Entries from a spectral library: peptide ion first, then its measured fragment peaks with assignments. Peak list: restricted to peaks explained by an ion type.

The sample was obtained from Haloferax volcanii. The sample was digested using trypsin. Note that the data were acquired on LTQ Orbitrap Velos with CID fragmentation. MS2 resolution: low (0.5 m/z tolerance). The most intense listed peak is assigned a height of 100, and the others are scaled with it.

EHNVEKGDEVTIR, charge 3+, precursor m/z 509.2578
389.39 29 y3
455.70 14 b8 2+
459.23 11 y8 2+
462.30 20 b4-H2O
470.40 20 y4-H2O
524.04 27 y9 2+
573.46 46 y10 2+
591.34 18 b5-H2O
617.31 21 y5
630.57 100 y11 2+
789.55 11 y7
Estimated probability: 99%

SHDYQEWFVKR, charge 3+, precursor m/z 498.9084
159.16 10 immonium W
225.19 16 b2
368.28 29 y5 2+
402.40 14 y3
470.23 35 y10 3+
549.49 38 y4
578.35 29 y8 2+
636.03 100 y9 2+
760.54 24 b6
Estimated probability: 99%